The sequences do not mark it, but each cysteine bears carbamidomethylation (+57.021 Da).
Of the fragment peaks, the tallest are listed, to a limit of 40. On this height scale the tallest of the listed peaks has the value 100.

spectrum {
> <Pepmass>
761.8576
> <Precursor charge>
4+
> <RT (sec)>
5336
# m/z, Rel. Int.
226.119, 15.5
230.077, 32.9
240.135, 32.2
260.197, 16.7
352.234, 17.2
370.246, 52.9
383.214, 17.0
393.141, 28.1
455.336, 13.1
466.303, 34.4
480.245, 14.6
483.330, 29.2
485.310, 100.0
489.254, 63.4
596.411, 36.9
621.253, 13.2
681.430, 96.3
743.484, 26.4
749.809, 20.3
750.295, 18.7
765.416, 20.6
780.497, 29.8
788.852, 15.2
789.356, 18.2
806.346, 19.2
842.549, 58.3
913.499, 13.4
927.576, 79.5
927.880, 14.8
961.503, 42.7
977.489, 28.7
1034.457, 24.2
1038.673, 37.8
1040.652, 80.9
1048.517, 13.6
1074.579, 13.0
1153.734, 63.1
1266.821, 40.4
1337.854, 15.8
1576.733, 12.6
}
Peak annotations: 489.254 is y8^2+ | 230.077 is b2 | 977.489 is y8 | 393.141 is b3 | 765.416 is y6 | 383.214 is y6^2+ | 260.197 is y2 | 480.245 is y8-H2O^2+ | 913.499 is y8-CH4SO
Assignment: DNYVPEVSALDQEIIEVDPDTKEM(ox)LK with a calcium ion in place of two protons (+37.947 Da) (unlocalised) - 0.40

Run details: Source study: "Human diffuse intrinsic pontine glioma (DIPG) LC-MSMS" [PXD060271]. organism=Homo sapiens. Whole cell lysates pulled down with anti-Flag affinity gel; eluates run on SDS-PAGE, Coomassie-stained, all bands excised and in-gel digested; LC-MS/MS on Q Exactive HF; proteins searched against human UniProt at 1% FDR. Proteolytic enzyme: trypsin. The measurements used Q Exactive HF as the mass spectrometer and HCD for fragmentation.